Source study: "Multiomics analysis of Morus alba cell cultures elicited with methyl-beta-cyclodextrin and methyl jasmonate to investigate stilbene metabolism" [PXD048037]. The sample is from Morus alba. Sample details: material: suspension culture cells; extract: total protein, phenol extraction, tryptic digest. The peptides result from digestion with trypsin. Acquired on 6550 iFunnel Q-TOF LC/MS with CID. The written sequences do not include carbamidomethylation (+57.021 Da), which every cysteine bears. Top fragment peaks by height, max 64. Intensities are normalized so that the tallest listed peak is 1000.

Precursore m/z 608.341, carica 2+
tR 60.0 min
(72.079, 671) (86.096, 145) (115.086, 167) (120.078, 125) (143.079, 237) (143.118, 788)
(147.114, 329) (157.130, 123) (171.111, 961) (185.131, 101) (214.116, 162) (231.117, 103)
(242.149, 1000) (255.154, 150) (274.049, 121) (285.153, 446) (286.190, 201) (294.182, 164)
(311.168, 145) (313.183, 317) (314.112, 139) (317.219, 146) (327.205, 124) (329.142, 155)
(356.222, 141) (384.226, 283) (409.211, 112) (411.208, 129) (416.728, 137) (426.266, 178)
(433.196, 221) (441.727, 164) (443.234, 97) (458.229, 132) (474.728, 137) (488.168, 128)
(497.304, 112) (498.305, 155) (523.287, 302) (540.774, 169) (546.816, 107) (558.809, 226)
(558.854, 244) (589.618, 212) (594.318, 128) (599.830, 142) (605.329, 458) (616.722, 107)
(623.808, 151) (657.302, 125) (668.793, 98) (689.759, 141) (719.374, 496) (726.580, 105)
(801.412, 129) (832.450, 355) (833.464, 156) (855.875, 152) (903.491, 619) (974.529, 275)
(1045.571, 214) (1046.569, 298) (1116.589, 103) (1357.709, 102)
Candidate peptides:
* VAAAALNPVDFK: 65%
* VAAAAINPVDFK: 30%
Precursor neutral mass: 1214.667 Da
Marked peaks under the best match: 72.079 V immonium; 86.096 L/I immonium; 120.078 F immonium; 143.118 a2; 147.114 y1; 171.111 b2; 214.116 internal-AAA; 242.149 b3; 285.153 internal-AAAA; 294.182 y2; 311.168 internal-NPV; 313.183 b4; 384.226 b5; 409.211 y3; 416.728 y7^2+; 497.304 b6; 523.287 y10^2+; 558.809 y11^2+; 594.318 b7-NH3; 599.830 prec-NH3^2+; 605.329 y5; 719.374 y6; 832.450 y7; 903.491 y8; 974.529 y9; 1045.571 y10; 1116.589 y11